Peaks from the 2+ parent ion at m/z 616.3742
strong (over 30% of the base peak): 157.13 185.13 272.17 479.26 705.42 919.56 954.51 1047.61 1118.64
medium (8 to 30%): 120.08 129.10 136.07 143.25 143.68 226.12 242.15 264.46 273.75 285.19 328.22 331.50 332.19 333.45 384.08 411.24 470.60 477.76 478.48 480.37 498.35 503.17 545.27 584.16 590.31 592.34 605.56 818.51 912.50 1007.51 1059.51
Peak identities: 120.08 (F immonium), 129.10 (y1-H2O), 157.13 (a2), 185.13 (b2), 242.15 (b3), 328.22 (internal-TLL), 332.19 (y3), 479.26 (y4), 592.34 (y5), 705.42 (y6), 818.51 (y7), 919.56 (y8), 1047.61 (y10), 1118.64 (y11)
Likeliest peptide: LAGATLLIFANK (confidence 99%)
Modified residues: none; Calculated mass: 1230.7336 Da; Backbone bonds with an ion: 9 of 11; Protein match: ADP-ribosylation factor-like protein 2 (ARL2, P36404); Residues: 115-126; Order not fixed by the main ion series: A10-K12

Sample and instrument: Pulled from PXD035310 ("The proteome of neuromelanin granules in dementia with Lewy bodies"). The biological material was derived from Homo sapiens. Exploratory study of the proteome of neuromelanin granules and the surrounding substantia nigra tissue, isolated by laser microdissection from post-mortem brains of dementia with Lewy bodies cases and healthy controls. Global label-free data-dependent proteomics was validated by targeted parallel reaction monitoring. Proteolysis was carried out with trypsin. Instrument: Orbitrap Fusion Lumos; fragmentation: HCD.